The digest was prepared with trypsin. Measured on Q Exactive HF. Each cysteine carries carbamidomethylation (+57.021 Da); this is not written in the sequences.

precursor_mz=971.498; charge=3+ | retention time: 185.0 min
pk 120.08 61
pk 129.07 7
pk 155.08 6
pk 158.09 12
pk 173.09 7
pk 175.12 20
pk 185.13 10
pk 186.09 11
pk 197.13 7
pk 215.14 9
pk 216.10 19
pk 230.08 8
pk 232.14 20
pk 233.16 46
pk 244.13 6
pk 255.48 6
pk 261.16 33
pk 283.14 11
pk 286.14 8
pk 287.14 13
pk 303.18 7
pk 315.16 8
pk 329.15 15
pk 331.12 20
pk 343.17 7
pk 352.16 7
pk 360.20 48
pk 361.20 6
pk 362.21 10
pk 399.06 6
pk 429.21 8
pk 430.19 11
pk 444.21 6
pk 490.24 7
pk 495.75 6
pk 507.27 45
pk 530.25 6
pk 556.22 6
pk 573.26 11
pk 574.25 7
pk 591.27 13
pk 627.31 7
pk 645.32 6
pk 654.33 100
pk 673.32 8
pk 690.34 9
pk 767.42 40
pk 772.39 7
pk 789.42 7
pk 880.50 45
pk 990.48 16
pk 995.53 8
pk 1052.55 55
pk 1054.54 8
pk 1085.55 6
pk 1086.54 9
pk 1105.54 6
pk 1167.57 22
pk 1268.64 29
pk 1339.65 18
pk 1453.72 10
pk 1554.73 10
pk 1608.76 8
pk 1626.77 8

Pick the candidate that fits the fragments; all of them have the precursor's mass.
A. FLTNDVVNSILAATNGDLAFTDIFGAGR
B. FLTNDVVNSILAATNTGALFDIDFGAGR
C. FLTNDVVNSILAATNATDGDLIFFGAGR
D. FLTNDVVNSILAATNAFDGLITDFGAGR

Option C.

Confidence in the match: 99%
Ions assigned: 175.12 y1, 232.14 y2, 303.18 y3, 360.20 y4, 507.27 y5, 654.33 y6, 767.42 y7, 880.50 y8, 995.53 y9, 1052.55 y10, 1167.57 y11, 1268.64 y12, 1339.65 y13, 1453.72 y14, 1554.73 y15, 261.16 b2, 362.21 b3, 591.27 b5, 690.34 b6, 789.42 b7, 990.48 b9, 158.09 y1-NH3, 343.17 y4-NH3, 490.24 y5-NH3, 1608.76 y16-NH3, 573.26 b5-H2O, 574.25 b5-NH3, 673.32 b6-NH3, 772.39 b7-NH3, 1085.55 b10-H2O, 1086.54 b10-NH3, 233.16 a2, 129.07 int. GA, 155.08 int. AT-H2O, 173.09 int. AT, 185.13 int. LA, 186.09 int. NA, 197.13 int. LT-H2O, 215.14 int. LT, 216.10 int. TN, 230.08 int. ND, 244.13 int. AAT, 287.14 int. ATN, 315.16 int. NSI, 329.15 int. NDV, 331.12 int. TND, 352.16 int. FFG, 430.19 int. TNDV, 120.08 imm(F)